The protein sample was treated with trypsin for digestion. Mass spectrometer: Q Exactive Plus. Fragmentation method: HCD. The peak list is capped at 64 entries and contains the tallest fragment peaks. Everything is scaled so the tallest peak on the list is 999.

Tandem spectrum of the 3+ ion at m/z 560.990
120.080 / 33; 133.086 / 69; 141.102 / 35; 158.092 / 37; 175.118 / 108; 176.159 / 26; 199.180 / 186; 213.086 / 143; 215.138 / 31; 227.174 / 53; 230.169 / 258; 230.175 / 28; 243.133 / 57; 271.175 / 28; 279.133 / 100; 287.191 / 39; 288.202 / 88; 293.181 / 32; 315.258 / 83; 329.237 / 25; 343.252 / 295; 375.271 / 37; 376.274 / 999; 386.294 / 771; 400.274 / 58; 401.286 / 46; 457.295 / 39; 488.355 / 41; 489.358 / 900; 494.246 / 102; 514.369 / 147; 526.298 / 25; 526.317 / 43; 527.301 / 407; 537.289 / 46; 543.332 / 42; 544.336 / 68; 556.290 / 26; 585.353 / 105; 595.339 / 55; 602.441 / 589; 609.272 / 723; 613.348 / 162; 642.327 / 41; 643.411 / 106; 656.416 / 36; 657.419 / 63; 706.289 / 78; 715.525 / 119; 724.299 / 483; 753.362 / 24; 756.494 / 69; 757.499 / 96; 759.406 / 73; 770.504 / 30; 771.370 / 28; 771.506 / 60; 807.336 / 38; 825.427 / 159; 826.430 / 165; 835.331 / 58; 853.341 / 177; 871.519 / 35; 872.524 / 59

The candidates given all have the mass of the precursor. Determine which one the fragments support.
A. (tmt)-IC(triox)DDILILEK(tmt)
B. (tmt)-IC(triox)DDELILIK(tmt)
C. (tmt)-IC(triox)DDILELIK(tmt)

B - (tmt)-IC(triox)DDELILIK(tmt).

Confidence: probable, 90%
Explained peaks: 376.274: y1; 489.358: y2; 609.272: b3; 602.441: y3; 724.299: b4; 343.252: b1; 230.169: whole tag; 199.180: internal-LI-CO; 853.341: b5; 715.525: y4; 585.353: y8-H2O++; 494.246: b2; 315.258: a1; 706.289: b4-H2O; 835.331: b5-H2O; 243.133: internal-EL; 227.174: internal-LI; 215.138: internal-EL-CO